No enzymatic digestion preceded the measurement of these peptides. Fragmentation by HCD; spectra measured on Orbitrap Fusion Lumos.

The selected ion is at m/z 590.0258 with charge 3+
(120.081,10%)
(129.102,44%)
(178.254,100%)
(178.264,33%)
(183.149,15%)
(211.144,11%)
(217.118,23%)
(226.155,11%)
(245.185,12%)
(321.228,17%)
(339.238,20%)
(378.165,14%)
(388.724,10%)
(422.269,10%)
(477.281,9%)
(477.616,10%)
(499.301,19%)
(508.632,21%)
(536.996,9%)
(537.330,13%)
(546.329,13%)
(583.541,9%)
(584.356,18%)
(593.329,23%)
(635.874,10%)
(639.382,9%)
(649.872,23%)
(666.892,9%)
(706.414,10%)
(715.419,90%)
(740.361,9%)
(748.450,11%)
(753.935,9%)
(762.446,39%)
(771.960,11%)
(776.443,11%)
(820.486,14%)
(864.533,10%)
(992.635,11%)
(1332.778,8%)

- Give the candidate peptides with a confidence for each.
  KPLPPLAFKHTVGHII [99%]

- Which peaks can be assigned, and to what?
  y2 at 245.185; y6 at 639.382; y7 at 776.443; y7^2+ at 388.724; y12 at 1332.778; y12^2+ at 666.892; y13^2+ at 715.419; y13^3+ at 477.281; y14^2+ at 771.960; y15^2+ at 820.486; b2 at 226.155; b3 at 339.238; b8 at 864.533; b9 at 992.635; b14^2+ at 762.446; y13-18^2+ at 706.414; b3-18 at 321.228; b14-17^2+ at 753.935; internal PL-28 at 183.149; internal PL at 211.144; imm F at 120.081; y13^3+ 13C at 477.616